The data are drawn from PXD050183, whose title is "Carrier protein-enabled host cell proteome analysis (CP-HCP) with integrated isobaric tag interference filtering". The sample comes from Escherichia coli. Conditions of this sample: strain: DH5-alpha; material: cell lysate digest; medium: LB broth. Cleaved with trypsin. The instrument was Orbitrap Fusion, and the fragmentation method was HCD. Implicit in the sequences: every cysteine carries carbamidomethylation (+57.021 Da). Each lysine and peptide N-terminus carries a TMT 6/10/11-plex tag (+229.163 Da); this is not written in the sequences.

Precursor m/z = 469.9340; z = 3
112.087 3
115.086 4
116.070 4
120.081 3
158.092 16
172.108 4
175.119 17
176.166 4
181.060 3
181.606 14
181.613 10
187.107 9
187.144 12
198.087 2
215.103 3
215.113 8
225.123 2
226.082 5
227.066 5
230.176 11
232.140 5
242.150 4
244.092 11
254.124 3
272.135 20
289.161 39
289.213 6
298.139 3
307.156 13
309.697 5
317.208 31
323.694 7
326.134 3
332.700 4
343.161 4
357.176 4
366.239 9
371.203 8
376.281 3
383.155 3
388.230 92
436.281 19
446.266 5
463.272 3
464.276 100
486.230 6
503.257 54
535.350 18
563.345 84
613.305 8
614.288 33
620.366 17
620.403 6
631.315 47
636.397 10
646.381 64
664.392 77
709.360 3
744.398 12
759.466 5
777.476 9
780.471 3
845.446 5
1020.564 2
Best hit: SFVTLQDVGGR [99%]
PTMs: only the fixed ones
Chemical formula: C59[13C]4H103N16[15N]O19
Calculated monoisotopic mass: 1406.7721 Da
Error: +5.7 ppm
Share of listed intensity explained: 58%
Precursor neutral mass: 1406.780 Da
Peptide ends: one end was not made by the enzyme
Interpreted peaks: 388.23 (y4) | 664.39 (b4) | 646.38 (b4-H2O) | 503.26 (y5) | 631.32 (y6) | 289.16 (y3) | 614.29 (y6-NH3) | 272.14 (y3-NH3) | 175.12 (y1) | 158.09 (y1-NH3) | 307.16 (y6-H2O++) | 744.40 (y7) | 244.09 (QD internal) | 187.11 (DV-CO internal) | 777.48 (b5) | 613.31 (y6-H2O) | 215.11 (y2-NH3) | 371.20 (y4-NH3) | 486.23 (y5-NH3) | 759.47 (b5-H2O) | 845.45 (y8) | 232.14 (y2) | 357.18 (LQD internal) | 343.16 (QDV internal) | 242.15 (LQ internal) | 215.10 (DV internal) | 120.08 (imm F) | 112.09 (imm R-NH3) | 1020.56 (b7)